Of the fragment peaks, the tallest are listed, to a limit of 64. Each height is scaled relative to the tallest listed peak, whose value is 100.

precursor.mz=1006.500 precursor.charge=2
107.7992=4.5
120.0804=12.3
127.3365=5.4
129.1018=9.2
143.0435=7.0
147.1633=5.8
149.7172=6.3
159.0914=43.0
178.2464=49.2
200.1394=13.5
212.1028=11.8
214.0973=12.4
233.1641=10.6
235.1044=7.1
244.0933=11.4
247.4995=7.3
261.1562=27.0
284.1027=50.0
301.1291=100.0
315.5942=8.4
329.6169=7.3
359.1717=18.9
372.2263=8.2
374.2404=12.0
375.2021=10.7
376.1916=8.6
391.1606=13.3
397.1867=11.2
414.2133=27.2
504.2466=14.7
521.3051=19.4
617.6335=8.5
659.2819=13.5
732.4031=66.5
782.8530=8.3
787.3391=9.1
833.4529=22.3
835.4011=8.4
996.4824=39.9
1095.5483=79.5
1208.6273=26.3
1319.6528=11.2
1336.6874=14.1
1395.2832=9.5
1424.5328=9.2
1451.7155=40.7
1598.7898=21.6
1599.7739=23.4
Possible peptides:
* WNLFDQIVM[+31.9898]TPNFLNK (0.90)
Monoisotopic mass: 2010.9873 Da
Explained intensity: 77%
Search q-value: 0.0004
Neutral mass: 2010.985 Da
Stretches of unproven order: W1-N2, P11-N12, N15-K16
Identified fragments: imm F at 120.0804, y(1)-H2O at 129.1018, imm W at 159.0914, internal-PN at 212.1028, internal-DQ at 244.0933, y(2) at 261.1562, b(2)-NH3 at 284.1027, b(2) at 301.1291, internal-PNF at 359.1717, y(3) at 374.2404, internal-NLF at 375.2021, internal-IVM[+31.9898] at 376.1916, internal-FDQ at 391.1606, b(3)-NH3 at 397.1867, b(3) at 414.2133, internal-LFDQ at 504.2466, y(4) at 521.3051, b(5)-NH3 at 659.2819, y(6) at 732.4031, b(6)-NH3 at 787.3391, y(7) at 833.4529, y(8) at 996.4824, y(9) at 1095.5483, y(10) at 1208.6273, y(11)-NH3 at 1319.6528, y(11) at 1336.6874, y(12) at 1451.7155, y(13) at 1598.7898

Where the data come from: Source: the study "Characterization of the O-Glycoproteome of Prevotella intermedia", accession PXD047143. The sample analysed here came from Prevotella intermedia ATCC 25611 = DSM 20706. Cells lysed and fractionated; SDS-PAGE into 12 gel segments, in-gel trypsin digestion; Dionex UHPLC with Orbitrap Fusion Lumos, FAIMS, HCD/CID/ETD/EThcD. Sample details: strain: ATCC 25611. Peptides were generated by digestion with trypsin. Acquired on Orbitrap Fusion Lumos.